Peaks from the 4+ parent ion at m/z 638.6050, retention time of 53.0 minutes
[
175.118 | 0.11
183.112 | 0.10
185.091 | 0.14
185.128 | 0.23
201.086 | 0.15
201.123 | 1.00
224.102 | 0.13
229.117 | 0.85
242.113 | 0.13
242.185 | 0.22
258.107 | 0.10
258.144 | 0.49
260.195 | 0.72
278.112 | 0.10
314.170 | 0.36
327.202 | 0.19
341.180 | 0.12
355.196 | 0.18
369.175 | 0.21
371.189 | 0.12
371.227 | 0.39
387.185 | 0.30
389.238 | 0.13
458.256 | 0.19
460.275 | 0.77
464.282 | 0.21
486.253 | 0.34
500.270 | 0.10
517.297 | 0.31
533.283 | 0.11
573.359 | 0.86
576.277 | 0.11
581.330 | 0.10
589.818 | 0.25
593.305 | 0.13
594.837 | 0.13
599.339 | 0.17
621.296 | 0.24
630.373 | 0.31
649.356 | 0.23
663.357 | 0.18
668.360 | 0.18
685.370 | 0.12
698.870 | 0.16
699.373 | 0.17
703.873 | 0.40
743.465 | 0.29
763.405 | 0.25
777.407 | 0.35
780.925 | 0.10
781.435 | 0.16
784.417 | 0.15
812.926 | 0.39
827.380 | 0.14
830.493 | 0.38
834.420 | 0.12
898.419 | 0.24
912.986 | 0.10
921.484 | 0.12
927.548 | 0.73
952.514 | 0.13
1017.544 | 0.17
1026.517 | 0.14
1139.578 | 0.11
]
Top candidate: VETGVIKPGIH[Carbamidomethyl]AM[Oxidation]FAPSGIIAEIK
Confidence: moderate, 65%
Could also be: something unlisted (very weak, 35%)
Fragment matches: PS internal (185.09) | IA internal (185.13) | AE internal (201.09) | a2+ (201.12) | PSG-H2O internal (224.10) | b2+ (229.12) | PSG internal (242.11) | y2-H2O+ (242.19) | TGV internal (258.14) | y2+ (260.20) | IAE internal (314.17) | PSGI internal (355.20) | b4-H2O+ (369.18) | y3-H2O+ (371.23) | b4+ (387.19) | y3+ (389.24) | a5+ (458.26) | y4+ (460.28) | y9++ (464.28) | b5+ (486.25) | PGIH[Carbamidomethyl]A internal (533.28) | y5+ (573.36) | b6-H2O+ (581.33) | b11++ (594.84) | b6+ (599.34) | b13++ (703.87) | y7+ (743.47) | b14++ (777.41) | b15++ (812.93) | y8+ (830.49) | y17++ (912.99) | y9+ (927.55)

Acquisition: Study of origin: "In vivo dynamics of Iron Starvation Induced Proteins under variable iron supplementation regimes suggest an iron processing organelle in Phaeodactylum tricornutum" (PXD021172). The sample was sourced from Phaeodactylum tricornutum. Recorded for this sample: material: cells. Proteolytic enzyme: trypsin. Instrument used: Q Exactive Plus.